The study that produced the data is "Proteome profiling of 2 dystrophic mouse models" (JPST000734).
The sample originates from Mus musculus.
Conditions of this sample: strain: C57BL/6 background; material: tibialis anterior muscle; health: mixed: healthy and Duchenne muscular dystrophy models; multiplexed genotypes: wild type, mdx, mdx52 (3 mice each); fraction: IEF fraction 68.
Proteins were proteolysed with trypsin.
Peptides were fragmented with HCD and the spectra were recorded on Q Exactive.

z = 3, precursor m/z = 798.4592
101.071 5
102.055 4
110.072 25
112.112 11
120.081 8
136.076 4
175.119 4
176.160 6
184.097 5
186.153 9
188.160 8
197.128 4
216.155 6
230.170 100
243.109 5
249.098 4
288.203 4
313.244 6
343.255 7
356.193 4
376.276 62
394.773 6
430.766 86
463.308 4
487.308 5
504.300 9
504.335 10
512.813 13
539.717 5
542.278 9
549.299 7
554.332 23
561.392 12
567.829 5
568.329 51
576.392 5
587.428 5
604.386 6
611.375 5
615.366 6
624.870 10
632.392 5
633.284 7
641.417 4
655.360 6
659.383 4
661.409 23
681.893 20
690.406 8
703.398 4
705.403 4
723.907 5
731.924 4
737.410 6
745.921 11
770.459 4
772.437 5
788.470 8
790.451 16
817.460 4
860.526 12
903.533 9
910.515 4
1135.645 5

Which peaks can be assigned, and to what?
whole tag	230.17
b4++	430.77
y1	376.28
b6++	568.33
y3	661.41
b8++	681.89
y4	790.45
b4	860.53
b9++	745.92
b7++	624.87
b5++	504.30
y5	903.53
imm(F)	120.08
y2	604.39
b9-NH3++	737.41
y4-H2O	772.44
b6	1135.65
b1	587.43
NQ internal	243.11
imm(Q)	101.07
imm(E)	102.06
QLN internal	356.19

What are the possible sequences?
(+229.16)-K(+229.16)GTDFQLNQLEGK(+100.02)K(+229.16) [90%]

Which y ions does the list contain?
y1, y2, y3, y4 and y5.